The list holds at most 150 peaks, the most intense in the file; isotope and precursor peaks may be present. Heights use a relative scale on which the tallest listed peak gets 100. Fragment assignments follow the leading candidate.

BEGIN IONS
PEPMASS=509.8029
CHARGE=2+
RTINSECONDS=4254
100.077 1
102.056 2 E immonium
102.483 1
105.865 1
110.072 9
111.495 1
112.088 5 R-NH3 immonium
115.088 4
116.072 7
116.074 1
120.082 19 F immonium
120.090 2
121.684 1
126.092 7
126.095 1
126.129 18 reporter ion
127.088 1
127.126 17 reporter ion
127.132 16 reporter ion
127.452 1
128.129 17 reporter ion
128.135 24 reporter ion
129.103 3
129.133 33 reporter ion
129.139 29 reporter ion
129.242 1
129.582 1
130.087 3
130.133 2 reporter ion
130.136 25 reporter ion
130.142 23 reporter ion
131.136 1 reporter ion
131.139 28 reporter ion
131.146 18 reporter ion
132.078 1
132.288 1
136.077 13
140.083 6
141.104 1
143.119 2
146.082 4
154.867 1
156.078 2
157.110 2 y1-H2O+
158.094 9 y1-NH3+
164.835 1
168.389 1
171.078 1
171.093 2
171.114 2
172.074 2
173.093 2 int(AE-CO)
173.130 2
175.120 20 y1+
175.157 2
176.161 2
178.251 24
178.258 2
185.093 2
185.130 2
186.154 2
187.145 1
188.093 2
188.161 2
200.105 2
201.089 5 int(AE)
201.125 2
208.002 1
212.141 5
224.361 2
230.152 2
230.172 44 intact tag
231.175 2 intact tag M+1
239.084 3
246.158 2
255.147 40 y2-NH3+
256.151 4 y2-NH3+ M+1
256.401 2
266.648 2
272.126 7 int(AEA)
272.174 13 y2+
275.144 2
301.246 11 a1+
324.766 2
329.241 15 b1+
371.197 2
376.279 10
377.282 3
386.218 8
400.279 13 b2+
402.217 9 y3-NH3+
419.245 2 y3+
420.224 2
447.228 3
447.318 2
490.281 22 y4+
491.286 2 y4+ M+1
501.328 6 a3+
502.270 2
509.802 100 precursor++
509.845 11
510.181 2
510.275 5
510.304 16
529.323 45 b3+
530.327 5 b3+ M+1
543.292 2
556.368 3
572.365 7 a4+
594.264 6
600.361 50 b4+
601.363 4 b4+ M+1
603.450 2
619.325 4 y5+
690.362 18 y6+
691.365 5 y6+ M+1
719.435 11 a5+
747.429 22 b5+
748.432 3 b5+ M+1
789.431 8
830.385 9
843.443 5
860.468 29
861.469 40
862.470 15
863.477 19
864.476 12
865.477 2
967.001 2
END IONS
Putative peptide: [TMT6plex]-VAEAFPR 99%
PTMs: a TMT 6/10/11-plex tag on the N-terminus
Calculated mass: 1017.5810 Da
Explained intensity: 67%
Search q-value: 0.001
Source protein: Xylose isomerase domain protein TIM barrel (Dhaf_4027, B8FT21)
Protein positions: 219-225
Precursor neutral mass: 1017.591 Da
Residues whose order the peaks leave open: none

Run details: Organism: Desulfitobacterium hafniense DCB-2. Conditions of this sample: strain: DCB-2; material: cells; extract: OFF-Gel peptide fraction; fraction: 08. The sample was digested using trypsin. Fragmentation by HCD; spectra measured on Orbitrap Fusion Lumos.